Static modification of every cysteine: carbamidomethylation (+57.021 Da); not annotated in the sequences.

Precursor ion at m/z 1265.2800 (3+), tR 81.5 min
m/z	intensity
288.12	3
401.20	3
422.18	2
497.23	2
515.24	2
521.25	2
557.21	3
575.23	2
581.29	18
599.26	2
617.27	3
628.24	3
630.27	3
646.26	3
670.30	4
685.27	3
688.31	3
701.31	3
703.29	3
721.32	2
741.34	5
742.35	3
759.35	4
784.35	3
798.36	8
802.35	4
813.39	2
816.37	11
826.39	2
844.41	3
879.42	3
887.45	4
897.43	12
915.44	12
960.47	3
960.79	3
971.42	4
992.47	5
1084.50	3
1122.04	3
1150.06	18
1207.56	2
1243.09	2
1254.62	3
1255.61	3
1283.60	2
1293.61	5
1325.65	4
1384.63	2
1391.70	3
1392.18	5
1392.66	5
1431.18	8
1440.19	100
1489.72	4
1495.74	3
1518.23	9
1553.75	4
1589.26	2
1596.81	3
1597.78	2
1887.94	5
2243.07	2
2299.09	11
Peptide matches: {"LTADSEAAGVPPVTADGPGAEGPHTGIAGLLSYAEVCSR": "high"}
Molecular formula: C162H257N45O58S
Precursor error: -2.2 ppm
Matched intensity: 79%
Backbone bonds with an ion: 21 of 38
From protein: GH18 domain-containing protein (100115837, A0A7M7G1W5)
Taxon: Nasonia vitripennis
Measured neutral mass: 3792.818 Da
Order not shown by the fragments: L1-D4, S5-E6, P12-V13, G17-E21, G22-H24, G26-I27, G29-L30, S32-Y33, A34-E35, C37-R39
Fragment matches:
422.18 → y3
521.25 → y4
721.32 → y6
971.42 → y8
1084.50 → y9
1254.62 → y11
1325.65 → y12
1596.81 → y15
1887.94 → y18
1207.56 → y24^2
1243.09 → y25^2
1293.61 → y26^2
1391.70 → y28^2
1440.19 → y29^2
1489.72 → y30^2
1518.23 → y31^2
1553.75 → y32^2
1589.26 → y33^2
401.20 → b4
617.27 → b6
688.31 → b7
759.35 → b8
816.37 → b9
915.44 → b10
1495.74 → b16
2299.09 → b25
1150.06 → b25^2
1431.18 → y29-H2O^2
599.26 → b6-H2O
670.30 → b7-H2O
741.34 → b8-H2O
798.36 → b9-H2O
897.43 → b10-H2O
887.45 → a10
288.12 → internal TAD
581.29 → internal PPVTAD

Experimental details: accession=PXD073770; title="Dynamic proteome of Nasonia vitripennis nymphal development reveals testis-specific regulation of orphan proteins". Sample from Nasonia vitripennis. The digesting enzyme was trypsin. The experiment used Q Exactive HF as its mass spectrometer.